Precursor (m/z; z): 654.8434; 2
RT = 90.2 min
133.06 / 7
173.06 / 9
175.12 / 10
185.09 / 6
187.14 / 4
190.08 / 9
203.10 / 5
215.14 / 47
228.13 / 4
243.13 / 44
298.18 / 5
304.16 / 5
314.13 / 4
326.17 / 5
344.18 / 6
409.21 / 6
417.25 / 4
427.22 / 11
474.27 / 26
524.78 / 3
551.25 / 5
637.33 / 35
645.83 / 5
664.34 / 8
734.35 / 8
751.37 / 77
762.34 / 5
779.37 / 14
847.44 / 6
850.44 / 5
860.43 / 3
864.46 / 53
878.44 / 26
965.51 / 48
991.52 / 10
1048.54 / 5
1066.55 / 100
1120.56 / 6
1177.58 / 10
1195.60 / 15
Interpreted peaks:
mz,ion
175.12,y1
185.09,TT-H2O internal
203.10,TT internal
215.14,a2
228.13,LN internal
243.13,b2
304.16,y2
326.17,b3-H2O
344.18,b3
417.25,y3
427.22,b4-H2O
474.27,y4
524.78,y9-H2O^2
637.33,y5
645.83,precursor-H2O^2
734.35,y6-NH3
751.37,y6
847.44,y7-NH3
864.46,y7
965.51,y8
1048.54,y9-H2O
1066.55,y9
1177.58,y10-H2O
1195.60,y10
Best match: LETTLNYGLER
Confidence: 0.99
Competing matches: none
Modifications: none
Molecular formula: C57H93N15O20
Matched intensity: 81%
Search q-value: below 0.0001
Protein: Probable coatomer subunit beta' (copb-2, Q20168)
Location: 263-273
Protein's organism: Caenorhabditis elegans
Precursor neutral mass: 1307.672 Da
Stretches of unproven order: none

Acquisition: Species of origin: Caenorhabditis elegans. Experimental condition: material: whole body; genotype: wild type; treatment: Escherichia coli OP50 (control); time: 12 h post L4 (young adult); medium: peptone-free medium plates. Peptides were generated by digestion with trypsin. The instrument in this experiment was Orbitrap Fusion Lumos; ions were fragmented by HCD.